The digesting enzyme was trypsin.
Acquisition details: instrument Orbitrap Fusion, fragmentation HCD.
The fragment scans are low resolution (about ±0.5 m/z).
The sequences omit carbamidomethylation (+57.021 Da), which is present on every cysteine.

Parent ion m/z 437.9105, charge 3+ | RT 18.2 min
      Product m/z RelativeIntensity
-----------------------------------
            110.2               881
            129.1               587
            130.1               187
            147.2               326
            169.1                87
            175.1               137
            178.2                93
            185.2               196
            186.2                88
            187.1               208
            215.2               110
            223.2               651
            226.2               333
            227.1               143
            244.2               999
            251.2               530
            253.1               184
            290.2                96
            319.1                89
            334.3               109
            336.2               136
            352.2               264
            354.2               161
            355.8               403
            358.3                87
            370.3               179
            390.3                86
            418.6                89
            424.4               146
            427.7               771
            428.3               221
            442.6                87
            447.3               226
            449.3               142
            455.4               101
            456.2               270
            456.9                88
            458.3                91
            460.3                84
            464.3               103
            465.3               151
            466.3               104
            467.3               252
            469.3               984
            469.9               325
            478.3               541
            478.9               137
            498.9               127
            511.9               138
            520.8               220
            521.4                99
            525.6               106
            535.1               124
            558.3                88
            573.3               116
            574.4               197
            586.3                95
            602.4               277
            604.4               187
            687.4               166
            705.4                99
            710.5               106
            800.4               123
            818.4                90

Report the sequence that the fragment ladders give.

Precursor m/z = 437.9105, charge = 3+, neutral mass = 1310.710 Da.

Beginning at water plus a proton (19.018), read the y ions from the C-terminus:
y1 147.2: +128.2 = K/Q
y2 244.2: +97.0 = P
y4 458.3: +214.1 = tentatively D + V, or L/I + T, order unknown
y5 573.3: +115.0 = D
y6 710.5: +137.2 = H
Delta mass, final y ion to intact peptide (MH+): 601.2 = an open gap

b series read N-terminus first; origin at a proton (1.007):
b2 251.2: +250.2 = tentatively H + L/I, or S + Y, order unknown
b3 352.2: +101.0 = T
b4 465.3: +113.1 = L/I
b5 602.4: +137.1 = H

These singly charged ions give only part of the sequence: {250.2}TLHHD{214.1}P(K/Q). L = Leu or Ile.

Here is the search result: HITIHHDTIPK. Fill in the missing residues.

250.2: HI, 250.143 by calculation
214.1: TI, 214.132 by calculation
Its calculated mass is 1310.710 Da, and the precursor gives 1310.710.

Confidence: very strong
Peaks accounted for:
| m/z | ion |
|---|---|
| 244.2 | y(2) |
| 469.3 | b(8)-H2O++ |
| 110.2 | Imm-H |
| 427.7 | b(7)++ |
| 223.2 | a(2) |
| 129.1 | y(1)-H2O |
| 478.3 | b(8)++ |
| 251.2 | b(2) |
| 355.8 | y(6)++ |
| 226.2 | y(2)-H2O |
| 147.2 | y(1) |
| 602.4 | b(5) |
| 352.2 | b(3) |
| 447.3 | b(4)-H2O |
| 370.3 | b(6)++ |
| 465.3 | b(4) |
| 424.4 | y(7)++ |
| 535.1 | b(9)++ |
| 573.3 | y(5) |
| 710.5 | y(6) |
| 458.3 | y(4) |